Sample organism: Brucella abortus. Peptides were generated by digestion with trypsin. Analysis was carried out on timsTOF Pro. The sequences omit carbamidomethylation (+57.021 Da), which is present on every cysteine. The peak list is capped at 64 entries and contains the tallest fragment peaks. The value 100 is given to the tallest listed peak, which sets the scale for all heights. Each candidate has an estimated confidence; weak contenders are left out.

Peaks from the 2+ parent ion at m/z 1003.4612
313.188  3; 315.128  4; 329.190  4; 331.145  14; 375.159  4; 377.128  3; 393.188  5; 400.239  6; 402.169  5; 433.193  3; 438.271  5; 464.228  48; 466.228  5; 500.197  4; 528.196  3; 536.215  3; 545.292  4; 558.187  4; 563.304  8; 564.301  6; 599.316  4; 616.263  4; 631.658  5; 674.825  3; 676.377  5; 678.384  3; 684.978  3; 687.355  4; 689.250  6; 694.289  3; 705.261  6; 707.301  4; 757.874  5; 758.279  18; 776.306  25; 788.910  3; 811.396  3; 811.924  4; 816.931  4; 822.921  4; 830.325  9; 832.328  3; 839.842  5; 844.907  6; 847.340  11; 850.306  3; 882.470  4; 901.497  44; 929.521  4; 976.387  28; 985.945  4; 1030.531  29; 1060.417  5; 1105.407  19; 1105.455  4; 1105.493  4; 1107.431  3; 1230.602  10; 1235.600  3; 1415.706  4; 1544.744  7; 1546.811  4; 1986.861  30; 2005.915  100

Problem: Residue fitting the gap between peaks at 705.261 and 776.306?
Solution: Between the peaks lies a gap of 71.045, matching alanine (A), for which the residue mass is 71.037.

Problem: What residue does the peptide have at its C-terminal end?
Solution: Arginine [R].

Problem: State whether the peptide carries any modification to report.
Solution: Yes. What should be reported: oxidation on M17.

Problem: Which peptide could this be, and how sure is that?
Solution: SGWMENAAEEPQLVAAM(+15.99)R
ID confidence: 99%
Other candidates: none

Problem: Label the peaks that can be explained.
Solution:
- 315.128: int. ENA
- 329.190: y3-CH4SO
- 331.145: b3
- 393.188: y3
- 438.271: int. PQLV
- 464.228: y4
- 563.304: y5
- 676.377: y6
- 705.261: b6
- 758.279: b7-H2O
- 776.306: b7
- 830.325: b8-NH3
- 847.340: b8
- 901.497: y8
- 976.387: b9
- 1030.531: y9
- 1105.407: b10
- 1230.602: y11
- 1415.706: y13
- 1544.744: y14
- 2005.915: precursor

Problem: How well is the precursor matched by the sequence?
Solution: Theoretical m/z 1003.4589; mass error +2.2 ppm.